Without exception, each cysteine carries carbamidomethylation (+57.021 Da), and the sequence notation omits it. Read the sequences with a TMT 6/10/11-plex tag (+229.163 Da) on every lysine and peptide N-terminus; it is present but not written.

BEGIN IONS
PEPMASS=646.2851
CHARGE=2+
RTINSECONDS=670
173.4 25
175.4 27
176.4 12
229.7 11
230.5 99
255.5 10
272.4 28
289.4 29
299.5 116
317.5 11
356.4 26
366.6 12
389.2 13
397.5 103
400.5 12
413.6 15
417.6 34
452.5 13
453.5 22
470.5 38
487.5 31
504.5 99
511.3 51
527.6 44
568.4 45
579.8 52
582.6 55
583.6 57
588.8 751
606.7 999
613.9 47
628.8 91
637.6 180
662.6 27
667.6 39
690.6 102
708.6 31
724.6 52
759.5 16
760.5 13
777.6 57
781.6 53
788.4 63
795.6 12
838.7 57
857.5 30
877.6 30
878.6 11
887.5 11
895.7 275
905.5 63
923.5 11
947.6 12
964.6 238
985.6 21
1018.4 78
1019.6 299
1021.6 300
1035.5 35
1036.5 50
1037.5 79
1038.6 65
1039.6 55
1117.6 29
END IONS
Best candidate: S[Phospho]GGGGYSQNR
Confidence: 99%
Modified residues: phosphorylation on S1; Elemental formula: C46[13C]4H80N16[15N]O21P; Monoisotopic mass: 1290.5557 Da; Error: -0.0 ppm; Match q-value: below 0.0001; Protein match: Heterogeneous nuclear ribonucleoprotein U-like protein 1 (HNRNPUL1, Q9BUJ2); Protein positions: 662-671; Order not fixed by the main ion series: none
Labelled peaks: 175.4 = y1, 272.4 = y2-NH3, 289.4 = y2, 356.4 = b2-H3PO4, 397.5 = b1, 417.6 = y3, 470.5 = b4-H3PO4, 487.5 = y4-NH3, 504.5 = y4, 527.6 = b5-H3PO4, 568.4 = b4, 637.6 = precursor-H2O^2+, 667.6 = y5, 690.6 = b6-H3PO4, 724.6 = y6, 777.6 = b7-H3PO4, 781.6 = y7, 788.4 = b6, 838.7 = y8, 877.6 = y9-H2O, 895.7 = y9, 905.5 = b8-H3PO4, 985.6 = b8-H2O, 1117.6 = b9

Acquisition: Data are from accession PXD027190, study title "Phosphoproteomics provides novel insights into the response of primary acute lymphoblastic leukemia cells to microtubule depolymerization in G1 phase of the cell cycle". The sample was obtained from Homo sapiens. The study asks which protein expression and phosphorylation changes follow microtubule depolymerization by vincristine in G1-phase primary acute lymphoblastic leukemia cells. Elutriated G1 cells were treated with vehicle or vincristine for 12 h, with or without palbociclib pretreatment to block death induction, in biological triplicate and measured by TMT-multiplexed phosphoproteomics and total proteomics. Sample details: strain: ALL-5 primary acute lymphoblastic leukemia cells; material: cells (G1 phase, elutriated); health: acute lymphoblastic leukemia; medium: Iscove's Modified Dulbecco's Medium with supplements; extract: phosphopeptide enriched (TiO2 and Fe-NTA). Peptides were produced with trypsin as the protease. Mass spectrometer used: Orbitrap Fusion Lumos. The fragment scans are low resolution (about ±0.5 m/z).